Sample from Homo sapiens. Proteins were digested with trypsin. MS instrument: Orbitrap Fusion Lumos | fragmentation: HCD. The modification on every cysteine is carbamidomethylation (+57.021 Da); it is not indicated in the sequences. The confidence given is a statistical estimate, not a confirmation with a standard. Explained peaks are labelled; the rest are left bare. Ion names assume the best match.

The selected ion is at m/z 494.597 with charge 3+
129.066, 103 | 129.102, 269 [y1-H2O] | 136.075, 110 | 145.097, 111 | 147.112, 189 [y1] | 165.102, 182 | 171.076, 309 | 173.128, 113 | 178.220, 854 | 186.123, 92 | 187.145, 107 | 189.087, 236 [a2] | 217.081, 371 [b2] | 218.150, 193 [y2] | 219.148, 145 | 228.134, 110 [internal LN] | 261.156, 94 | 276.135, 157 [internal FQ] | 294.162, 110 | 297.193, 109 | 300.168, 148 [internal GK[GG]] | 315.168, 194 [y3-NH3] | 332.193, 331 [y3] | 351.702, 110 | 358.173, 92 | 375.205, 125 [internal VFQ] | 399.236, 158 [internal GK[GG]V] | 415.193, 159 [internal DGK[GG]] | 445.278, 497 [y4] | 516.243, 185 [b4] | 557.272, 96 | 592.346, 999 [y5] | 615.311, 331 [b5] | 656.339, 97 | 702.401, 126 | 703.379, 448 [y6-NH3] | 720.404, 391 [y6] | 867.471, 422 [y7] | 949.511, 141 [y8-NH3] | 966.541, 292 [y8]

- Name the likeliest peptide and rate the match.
  TDGK[GG]VFQFLNAK
Reliability: 0.99

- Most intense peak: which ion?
  The peak at m/z 592.346 is the ion y5, which here means the last 5 residues (FLNAK), charge 1+.

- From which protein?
  Large ribosomal subunit protein eL24 (RPL24, P83731), residues 24 to 35.

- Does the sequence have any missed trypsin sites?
  None.

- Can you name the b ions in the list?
  b2, b4 and b5.